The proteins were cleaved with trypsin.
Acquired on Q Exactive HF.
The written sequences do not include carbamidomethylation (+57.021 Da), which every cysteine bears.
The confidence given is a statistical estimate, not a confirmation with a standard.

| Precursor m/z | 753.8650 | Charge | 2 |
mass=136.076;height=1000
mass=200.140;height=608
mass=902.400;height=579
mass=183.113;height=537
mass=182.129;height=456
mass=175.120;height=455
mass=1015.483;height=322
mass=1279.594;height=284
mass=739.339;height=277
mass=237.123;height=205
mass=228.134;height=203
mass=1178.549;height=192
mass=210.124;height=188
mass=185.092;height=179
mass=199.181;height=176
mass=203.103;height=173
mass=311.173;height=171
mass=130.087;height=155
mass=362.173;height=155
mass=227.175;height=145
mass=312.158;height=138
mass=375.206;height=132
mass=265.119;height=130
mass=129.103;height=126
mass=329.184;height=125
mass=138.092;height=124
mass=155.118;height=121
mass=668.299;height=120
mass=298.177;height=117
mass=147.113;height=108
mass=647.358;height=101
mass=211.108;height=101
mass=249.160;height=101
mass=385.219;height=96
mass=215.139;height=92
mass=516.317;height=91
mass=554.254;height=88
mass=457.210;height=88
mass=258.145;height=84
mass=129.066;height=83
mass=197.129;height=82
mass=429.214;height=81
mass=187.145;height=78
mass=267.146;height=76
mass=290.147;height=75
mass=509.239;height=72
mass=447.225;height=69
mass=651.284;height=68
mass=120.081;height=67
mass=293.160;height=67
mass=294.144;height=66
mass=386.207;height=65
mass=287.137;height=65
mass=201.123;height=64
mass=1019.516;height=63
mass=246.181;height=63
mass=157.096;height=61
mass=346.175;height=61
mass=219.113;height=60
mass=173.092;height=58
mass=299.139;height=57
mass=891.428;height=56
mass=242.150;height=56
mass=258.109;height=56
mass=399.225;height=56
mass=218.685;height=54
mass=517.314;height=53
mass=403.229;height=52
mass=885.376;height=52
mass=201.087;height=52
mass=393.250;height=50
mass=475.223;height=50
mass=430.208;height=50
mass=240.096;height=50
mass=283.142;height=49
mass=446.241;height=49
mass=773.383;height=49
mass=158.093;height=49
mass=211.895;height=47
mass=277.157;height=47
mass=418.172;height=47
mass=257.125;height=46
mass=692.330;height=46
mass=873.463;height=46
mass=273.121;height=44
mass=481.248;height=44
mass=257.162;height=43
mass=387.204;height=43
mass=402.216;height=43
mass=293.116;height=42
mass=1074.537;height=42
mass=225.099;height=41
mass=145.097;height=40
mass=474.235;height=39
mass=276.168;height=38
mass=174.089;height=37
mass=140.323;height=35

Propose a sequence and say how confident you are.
{"QVTYLYANSYER": 0.99}

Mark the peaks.
* 136.076 = imm. Y
* 200.140 = a_2
* 902.400 = y_7
* 183.113 = internal VT-H2O
* 175.120 = y_1
* 1015.483 = y_8
* 1279.594 = y_10
* 739.339 = y_6
* 237.123 = internal TY-CO
* 228.134 = b_2
* 1178.549 = y_9
* 210.124 = b_2-H2O
* 311.173 = b_3-H2O
* 312.158 = b_3-NH3
* 265.119 = internal TY
* 329.184 = b_3
* 668.299 = y_5
* 211.108 = b_2-NH3
* 249.160 = internal YL-CO
* 554.254 = y_4
* 287.137 = y_2-NH3
* 201.123 = internal VT
* 885.376 = y_7-NH3
* 475.223 = b_4-NH3
* 158.093 = y_1-NH3
* 277.157 = internal YL
* 273.121 = internal ANS
* 474.235 = b_4-H2O

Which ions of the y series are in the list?
y1, y4, y5, y6, y7, y8, y9 and y10.

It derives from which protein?
Fructose repressor (Catabolite repressor/activator) (LacI-family transcriptional regulator) (fruR, B4F121, Proteus mirabilis), residues 211 to 222.

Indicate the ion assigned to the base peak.
m/z 136.076 represents imm. Y, namely the immonium ion of tyrosine.